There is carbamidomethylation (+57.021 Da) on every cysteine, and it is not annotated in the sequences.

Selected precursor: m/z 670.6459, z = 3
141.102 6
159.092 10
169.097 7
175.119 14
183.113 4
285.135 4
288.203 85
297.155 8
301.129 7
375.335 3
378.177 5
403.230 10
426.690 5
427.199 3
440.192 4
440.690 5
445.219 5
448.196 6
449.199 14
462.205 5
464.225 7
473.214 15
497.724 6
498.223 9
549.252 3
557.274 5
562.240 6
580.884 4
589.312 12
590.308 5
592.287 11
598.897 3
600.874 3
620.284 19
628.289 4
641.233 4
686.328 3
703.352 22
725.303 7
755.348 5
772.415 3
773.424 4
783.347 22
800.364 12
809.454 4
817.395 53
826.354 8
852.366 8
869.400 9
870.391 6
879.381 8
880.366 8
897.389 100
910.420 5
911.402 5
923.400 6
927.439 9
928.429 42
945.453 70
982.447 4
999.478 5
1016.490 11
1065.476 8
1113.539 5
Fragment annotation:
m/z 141.102: internal PA-CO
m/z 159.092: immonium W
m/z 169.097: internal PA
m/z 175.119: y1
m/z 285.135: internal HF
m/z 288.203: y2
m/z 297.155: internal PAQ
m/z 301.129: internal YH
m/z 403.230: y3
m/z 440.192: b7-H2O++
m/z 445.219: a4
m/z 448.196: internal YHF
m/z 449.199: b7++
m/z 464.225: y7-H2O++
m/z 473.214: b4
m/z 497.724: b8++
m/z 557.274: y9++
m/z 562.240: internal HFYN
m/z 589.312: y4
m/z 592.287: a5
m/z 620.284: b5
m/z 686.328: y5-NH3
m/z 703.352: y5
m/z 755.348: a6
m/z 783.347: b6
m/z 800.364: y6-NH3
m/z 817.395: y6
m/z 869.400: a7
m/z 879.381: b7-H2O
m/z 880.366: b7-NH3
m/z 897.389: b7
m/z 910.420: y14-H2O++
m/z 927.439: y7-H2O
m/z 928.429: y7-NH3
m/z 945.453: y7
m/z 1016.490: y8
m/z 1065.476: b9
m/z 1113.539: y9
Best candidate: ATYHFYNPAQNNWDLR [secure, 99%]
Modifications: none
Explained intensity: 84%
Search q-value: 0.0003
Measured neutral mass: 2008.916 Da
Stretches of unproven order: A1-H4

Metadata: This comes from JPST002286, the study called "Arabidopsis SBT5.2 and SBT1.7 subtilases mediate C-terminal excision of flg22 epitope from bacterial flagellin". The sample: organism: Arabidopsis thaliana; strain: Columbia; material: native 2D gel piece of submerged culture medium; genotype: wild type; medium: B5 liquid medium with 1% sucrose; extract: in-gel Lys-C/trypsin digest. The digest was prepared with trypsin. The instrument in this experiment was Q Exactive; ions were fragmented by HCD.